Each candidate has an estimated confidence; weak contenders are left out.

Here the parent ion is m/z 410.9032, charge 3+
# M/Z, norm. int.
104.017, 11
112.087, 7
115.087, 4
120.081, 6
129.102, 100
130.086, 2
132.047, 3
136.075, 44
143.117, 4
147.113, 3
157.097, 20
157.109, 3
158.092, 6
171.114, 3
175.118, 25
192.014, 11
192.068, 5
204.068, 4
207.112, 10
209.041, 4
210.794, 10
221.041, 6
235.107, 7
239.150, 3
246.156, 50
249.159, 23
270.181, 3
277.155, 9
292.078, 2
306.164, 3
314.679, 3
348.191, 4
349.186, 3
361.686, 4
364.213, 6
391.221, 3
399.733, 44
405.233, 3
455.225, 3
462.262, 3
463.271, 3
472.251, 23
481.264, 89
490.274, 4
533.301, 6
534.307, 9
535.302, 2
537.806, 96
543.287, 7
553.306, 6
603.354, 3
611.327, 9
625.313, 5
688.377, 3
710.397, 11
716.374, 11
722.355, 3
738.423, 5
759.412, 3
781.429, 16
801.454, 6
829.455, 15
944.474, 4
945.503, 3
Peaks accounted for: y(1) (175.118) | y(2) (246.156) | y(4) (472.251) | y(5)^2 (314.679) | y(6)^2 (364.213) | y(7)^2 (399.733) | y(8)^2 (481.264) | y(9)^2 (537.806) | b(2) (157.097) | b(3) (270.181) | b(6) (603.354) | y(1)-18 (157.109) | y(1)-17 (158.092) | y(4)-17 (455.225) | y(5)-17 (611.327) | y(5)-17^2 (306.164) | y(6)-17 (710.397) | y(7)-17 (781.429) | y(7)-17^2 (391.221) | a(2) (129.102) | AV-28 internal (143.117) | AV internal (171.114) | YA-28 internal (207.112) | YA internal (235.107) | LY-28 internal (249.159) | LY internal (277.155) | LYA internal (348.191) | YAVR internal (490.274) | imm R-17 (112.087) | imm Y (136.075)
Call: GVLYAVRPEAR
ID confidence: 0.99
Other candidates: none found
Chemical formula: C55H91N17O15; Calculated monoisotopic mass: 1229.6881 Da; Error: -0.2 ppm; Precursor neutral mass: 1229.688 Da; Stretches of unproven order: G1-V2, P8-E9

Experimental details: Digestion of the proteins employed trypsin. The experiment used Q Exactive HF as its mass spectrometer.